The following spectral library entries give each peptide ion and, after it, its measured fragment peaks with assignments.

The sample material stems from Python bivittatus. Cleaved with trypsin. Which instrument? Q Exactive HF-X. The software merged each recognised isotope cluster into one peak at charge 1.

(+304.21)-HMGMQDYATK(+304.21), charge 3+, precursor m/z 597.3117
110.072 6 imm. H
113.071 2
136.076 21 imm. Y
161.074 3 internal MG-CO
173.150 1
175.119 2
189.069 4 internal MG
198.087 1
207.113 3
207.643 10
221.640 8 b1^2
226.082 2
227.066 3
230.170 10
244.093 9 internal QD
248.194 3
251.103 5 internal DY-CO
260.106 1 internal MQ
273.163 1
279.098 2 internal DY
303.202 2 y3-H2O^2
305.214 10 whole tag
323.225 4
358.107 2
375.133 3 internal MQD
376.251 2
388.288 4
407.156 1 internal QDY
414.278 12 a1
415.128 2
432.155 2 internal GMQD
442.273 50 b1
451.320 30 y1
458.229 1
493.728 2 b6-H2O^2
534.358 2 y2-H2O
545.319 3 a2
552.368 45 y2
563.195 3
573.314 22 b2
605.394 4 y3-H2O
623.405 32 y3
630.335 100 b3
685.377 4
733.381 19 a4
761.376 26 b4
778.401 11
786.468 11 y4
819.524 2
848.338 2
849.342 4
861.439 6 a5
889.434 18 b5
901.495 8 y5
987.434 13 b6-NH3
1004.461 79 b6
1012.526 2 y6-NH3
1034.635 2
1038.648 3
1122.501 2
1139.528 7 a7
1167.522 3 b7
1635.904 2
1789.066 3
P(correct): 0.99

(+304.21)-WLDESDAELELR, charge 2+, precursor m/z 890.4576
110.072 74
120.081 12
136.076 21
175.119 39 y1
183.149 26
199.053 8
211.144 15
230.170 25
233.180 15
243.109 11
252.109 9
288.203 34 y2
305.214 30 whole tag
314.146 8
323.225 34
328.096 22
346.106 26
388.288 9
418.298 16
451.320 46
463.299 9 a1
488.334 10
491.293 17 b1
508.341 54
530.330 13 y4
532.324 8
548.372 14
564.331 12
565.366 12
621.425 20
645.425 58
677.415 22
701.292 11
708.457 23
712.401 12 y6-H2O
719.404 13 b3
730.409 45 y6
755.301 8
772.329 10
776.486 13
822.500 27
932.467 11 y8
1008.583 25
1050.507 11 b6
1061.510 25 y9
1071.653 11
1079.616 11
1176.537 8 y10
1250.587 10 b8
1289.620 16 y11
1301.658 17
1567.882 13
1604.760 8
1618.767 45
1623.783 77
1624.905 19
1651.739 16
1705.865 9
1723.975 25
1779.906 100 prec
1807.009 21
1825.020 25
1997.967 8
2208.106 10
P(correct): 0.99

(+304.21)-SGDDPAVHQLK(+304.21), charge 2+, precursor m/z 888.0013
110.072 4 imm. H
230.170 9
232.177 1
233.180 5
266.125 3 internal HQ
305.214 5 whole tag
388.288 2
392.246 5 b1
405.225 1 internal PAVH
449.267 1 b2
451.320 22 y1
533.283 5 internal PAVHQ
564.295 15 b3
564.404 20 y2
607.336 2
646.367 7 internal PAVHQL
648.309 2
661.311 2 b4-H2O
669.385 1
674.402 2
674.452 2 y3-H2O
675.436 6 y3-NH3
678.319 1
679.321 67 b4
692.462 18 y3
776.375 2 b5
792.472 2
819.416 4 a6
829.521 35 y4
847.411 14 b6
864.505 1
867.517 2
918.482 5 a7
928.589 8 y5
935.544 3
936.544 7
939.554 2
940.557 2
941.561 7
946.480 19 b7
999.626 2 y6
1051.462 2
1055.540 2 a8
1078.666 1
1079.653 3 y7-NH3
1083.539 14 b8
1096.679 66 y7
1100.564 5
1166.555 1
1211.596 13 b9
1211.706 8 y8
1296.685 2 a10
1324.681 7 b10
1383.757 2 y10
1470.788 4
1542.817 1
1545.834 3
1596.835 4
1600.854 8
1613.856 36
1617.867 8
1618.873 32
1756.973 8
1774.992 100 prec
P(correct): 0.99

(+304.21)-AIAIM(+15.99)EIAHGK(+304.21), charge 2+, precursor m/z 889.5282
110.072 4 imm. H
175.119 3
230.170 7
232.177 2
233.180 6
276.217 2
288.203 3
305.214 9 whole tag
323.225 6
348.256 3 a1
376.252 16 b1
376.289 1
388.288 4
404.283 3
451.320 11 y1
461.341 3 a2
489.336 11 b2
508.342 21 y2
518.326 2
550.389 2
560.373 13 b3
631.411 2
645.401 18 y3
645.461 6 a4
673.457 11 b4
716.438 11 y4
756.495 2 b5-CH4SO
829.523 4 y5
829.998 2
881.031 2
885.539 2 b6-CH4SO
886.540 3
949.536 2 b6
950.539 4
959.566 2
998.622 2 b7-CH4SO
999.625 3
1041.602 8 y7-CH4SO
1062.619 5 b7
1069.658 8 b8-CH4SO
1105.600 4 y7
1134.657 5
1154.687 5 y8-CH4SO
1207.717 4
1225.722 6 y9-CH4SO
1264.736 2
1271.719 3 y9-H2O
1289.720 2 y9
1339.815 4
1434.799 1
1482.882 2
1536.897 2
1553.917 36
1557.931 19
1582.916 2
1617.921 10
1619.841 2
1620.933 14
1629.022 3
1697.042 3
1715.053 100
1761.942 3
1764.031 2
1779.057 48
P(correct): 0.99